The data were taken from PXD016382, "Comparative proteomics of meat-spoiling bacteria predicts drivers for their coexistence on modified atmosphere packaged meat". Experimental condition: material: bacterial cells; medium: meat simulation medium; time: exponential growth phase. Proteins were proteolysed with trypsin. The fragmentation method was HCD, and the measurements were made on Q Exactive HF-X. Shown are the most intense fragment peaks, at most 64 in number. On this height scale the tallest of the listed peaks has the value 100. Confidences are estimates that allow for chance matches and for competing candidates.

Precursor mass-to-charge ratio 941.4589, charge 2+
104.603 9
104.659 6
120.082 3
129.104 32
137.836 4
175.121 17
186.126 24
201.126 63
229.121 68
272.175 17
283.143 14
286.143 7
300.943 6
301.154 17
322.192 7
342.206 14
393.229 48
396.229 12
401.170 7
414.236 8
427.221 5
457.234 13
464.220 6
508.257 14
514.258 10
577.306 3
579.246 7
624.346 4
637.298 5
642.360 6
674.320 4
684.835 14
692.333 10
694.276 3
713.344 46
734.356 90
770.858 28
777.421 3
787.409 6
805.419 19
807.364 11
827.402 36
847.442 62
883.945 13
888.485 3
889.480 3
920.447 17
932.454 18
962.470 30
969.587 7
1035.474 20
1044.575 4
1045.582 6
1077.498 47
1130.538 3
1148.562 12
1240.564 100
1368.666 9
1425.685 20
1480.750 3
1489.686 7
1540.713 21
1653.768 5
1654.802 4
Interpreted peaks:
175.121: y1 +R
322.192: y2 +F
393.229: y3 +A
508.257: y4 +D
637.298: y5 +E
734.356: y6 +P
847.442: y7 +L
962.470: y8 +D
1077.498: y9 +D
1240.564: y10 +Y
1368.666: y11 +K
684.835: y11++
1425.685: y12 +G
713.344: y12++
1540.713: y13 +D
770.858: y13++
827.402: y14++ +L
883.945: y15++ +I
229.121: b2 +DI
342.206: b3 +L
457.234: b4 +D
514.258: b5 +G
642.360: b6 +K
805.419: b7 +Y
920.447: b8 +D
1035.474: b9 +D
1148.562: b10 +L
1489.686: b13 +PED
624.346: b6-H2O
787.409: b7-H2O
201.126: a2
777.421: a7
932.454: precursor-H2O++
186.126: GK internal
286.143: LDG internal
301.154: DGK internal
464.220: DGKY internal
120.082: F immonium
Proposed sequence: DILDGKYDDLPEDAFR [99%]
PTMs: none; Formula: C83H124N20O30; Calculated mass: 1880.8792 Da; Share of listed intensity explained: 83%; Residues the ladder does not order: none